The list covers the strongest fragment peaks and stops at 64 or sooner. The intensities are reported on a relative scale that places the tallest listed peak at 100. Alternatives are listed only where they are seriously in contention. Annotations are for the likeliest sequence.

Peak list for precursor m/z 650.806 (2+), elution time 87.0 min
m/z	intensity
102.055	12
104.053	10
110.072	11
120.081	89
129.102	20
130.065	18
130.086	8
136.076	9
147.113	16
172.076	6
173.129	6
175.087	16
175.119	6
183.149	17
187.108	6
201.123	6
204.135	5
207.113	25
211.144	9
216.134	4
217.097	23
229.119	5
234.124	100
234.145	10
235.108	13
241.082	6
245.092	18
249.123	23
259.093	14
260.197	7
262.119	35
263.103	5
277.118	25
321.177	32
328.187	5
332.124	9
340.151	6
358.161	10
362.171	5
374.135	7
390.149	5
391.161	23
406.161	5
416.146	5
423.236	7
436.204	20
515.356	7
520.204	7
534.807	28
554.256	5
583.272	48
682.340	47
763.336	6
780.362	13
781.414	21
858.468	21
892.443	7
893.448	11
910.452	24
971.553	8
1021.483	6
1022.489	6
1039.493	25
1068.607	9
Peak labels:
* 147.11 = y1 +K
* 234.15 = y2 +S
* 321.18 = y3 +S
* 436.20 = y4 +D
* 583.27 = y5 +F
* 682.34 = y6 +V
* 781.41 = y7 +V
* 910.45 = y8 +E
* 1039.49 = y9 +E
* 262.12 = b2 +NF
* 391.16 = b3 +E
* 520.20 = b4 +E
* 129.10 = y1-H2O
* 130.09 = y1-NH3
* 216.13 = y2-H2O
* 892.44 = y8-H2O
* 1021.48 = y9-H2O
* 245.09 = b2-NH3
* 374.14 = b3-NH3
* 234.12 = a2
* 201.12 = int(EV-CO)
* 229.12 = int(EV)
* 235.11 = int(FD-CO)
* 241.08 = int(EE-H2O)
* 249.12 = int(FE-CO)
* 259.09 = int(EE)
* 263.10 = int(FD)
* 277.12 = int(FE)
* 328.19 = int(EVV)
* 340.15 = int(EEV-H2O)
* 358.16 = int(EEV)
* 362.17 = int(VFD)
* 406.16 = int(FEE)
* 102.06 = immonium E
* 120.08 = immonium F
* 1022.49 = y9-H2O M+1
First choice: NFEEVVFDSSK
Reliability: high
Modified residues: none
Molecular formula: C58H85N13O21
Calculated mass: 1299.5983 Da
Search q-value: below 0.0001

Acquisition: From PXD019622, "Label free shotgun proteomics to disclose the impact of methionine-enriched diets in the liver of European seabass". Sample source (organism): Dicentrarchus labrax. The sample: material: liver; time: 85 days of feeding. Proteins were cut into peptides with trypsin. The data come from Q Exactive.